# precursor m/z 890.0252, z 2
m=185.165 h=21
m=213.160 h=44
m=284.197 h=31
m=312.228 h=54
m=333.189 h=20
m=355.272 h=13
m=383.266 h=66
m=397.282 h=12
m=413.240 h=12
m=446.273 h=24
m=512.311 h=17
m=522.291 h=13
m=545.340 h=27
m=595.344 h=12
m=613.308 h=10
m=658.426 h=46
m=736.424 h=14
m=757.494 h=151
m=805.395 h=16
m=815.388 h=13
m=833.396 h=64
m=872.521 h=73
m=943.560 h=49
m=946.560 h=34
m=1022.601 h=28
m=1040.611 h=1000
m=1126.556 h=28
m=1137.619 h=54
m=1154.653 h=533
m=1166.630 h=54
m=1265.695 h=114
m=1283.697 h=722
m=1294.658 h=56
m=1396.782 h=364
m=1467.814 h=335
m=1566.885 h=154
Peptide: VIVAIENPADVLVISAR
Estimated confidence: 0.99
Other possibilities: none
Chemical formula: C80H139N21O24; Theoretical neutral mass: 1778.0302 Da; Precursor error: +3.2 ppm; Bonds covered: 13 of 16; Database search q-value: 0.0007; Source protein: Small ribosomal subunit protein uS2 (Q8MPF7)
Fragment annotation:
185.165: a2+
213.160: b2+
284.197: internal IVA
312.228: b3+
333.189: y3+
355.272: a4+
383.266: b4+
397.282: internal IVAI
413.240: internal VAIE
446.273: y4+
545.340: y5+
595.344: internal PADVLV
658.426: y6+
757.494: y7+
872.521: y8+
943.560: y9+
1022.601: y10-H2O+
1040.611: y10+
1137.619: y11-NH3+
1154.653: y11+
1265.695: y12-H2O+
1283.697: y12+
1396.782: y13+
1467.814: y14+
1566.885: y15+

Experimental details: Species in the dataset: Homo sapiens and Toxoplasma gondii RH. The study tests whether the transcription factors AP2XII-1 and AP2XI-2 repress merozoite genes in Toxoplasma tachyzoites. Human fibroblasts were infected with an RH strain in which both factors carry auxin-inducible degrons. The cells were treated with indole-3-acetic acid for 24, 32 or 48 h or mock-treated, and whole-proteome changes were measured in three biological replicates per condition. Sample conditions: strain: RH AP2XII-1 mAID / AP2XI-2 mAID; material: infected human foreskin fibroblast cells; genotype: AP2XII-1 and AP2XI-2 conditional double knockdown (auxin-inducible degron); treatment: indole-3-acetic acid (AP2 depletion); time: 48 h; medium: DMEM with 10% fetal bovine serum. Cleaved with trypsin. The instrument was Q Exactive HF.